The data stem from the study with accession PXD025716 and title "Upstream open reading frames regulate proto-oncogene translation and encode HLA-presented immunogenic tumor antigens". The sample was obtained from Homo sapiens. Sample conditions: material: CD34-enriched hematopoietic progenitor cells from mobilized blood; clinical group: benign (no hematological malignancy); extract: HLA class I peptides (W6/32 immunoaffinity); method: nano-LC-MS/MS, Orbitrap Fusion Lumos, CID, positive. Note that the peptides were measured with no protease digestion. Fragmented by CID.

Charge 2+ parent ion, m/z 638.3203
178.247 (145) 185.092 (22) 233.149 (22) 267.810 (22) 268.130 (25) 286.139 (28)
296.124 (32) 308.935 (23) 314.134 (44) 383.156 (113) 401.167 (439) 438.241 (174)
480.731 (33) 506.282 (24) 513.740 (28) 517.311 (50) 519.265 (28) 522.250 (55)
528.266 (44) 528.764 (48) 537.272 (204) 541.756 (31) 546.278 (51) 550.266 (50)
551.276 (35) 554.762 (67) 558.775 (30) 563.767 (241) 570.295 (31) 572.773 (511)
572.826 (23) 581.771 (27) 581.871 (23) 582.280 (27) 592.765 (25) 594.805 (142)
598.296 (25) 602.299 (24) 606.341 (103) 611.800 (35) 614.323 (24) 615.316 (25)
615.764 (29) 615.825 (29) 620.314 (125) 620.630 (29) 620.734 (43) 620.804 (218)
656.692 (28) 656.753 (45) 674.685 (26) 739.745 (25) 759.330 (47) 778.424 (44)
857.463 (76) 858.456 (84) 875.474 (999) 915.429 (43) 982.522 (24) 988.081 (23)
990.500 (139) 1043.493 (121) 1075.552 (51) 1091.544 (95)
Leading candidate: SPTDPFNRQTL
P(correct): 99%
Theoretical neutral mass: 1274.6255 Da; Precursor mass error: +0.4 ppm; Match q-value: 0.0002; Protein's organism: Homo sapiens
Explained peaks: {"875.47": "y7", "572.77": "b10²⁺", "401.17": "b4", "563.77": "b10-H2O²⁺", "537.27": "y9-H2O²⁺", "438.24": "y7²⁺", "594.81": "y10²⁺", "990.50": "y8", "1043.49": "b9", "383.16": "b4-H2O", "1091.54": "y9", "858.46": "y7-NH3", "857.46": "y7-H2O", "522.25": "b9²⁺", "546.28": "y9²⁺", "517.31": "y4", "759.33": "b7", "778.42": "y6", "314.13": "internal-PTD", "915.43": "b8", "296.12": "internal-PTD-H2O", "513.74": "b9-NH3²⁺", "286.14": "b3", "268.13": "b3-H2O", "614.32": "y5-NH3", "233.15": "y2", "185.09": "b2"}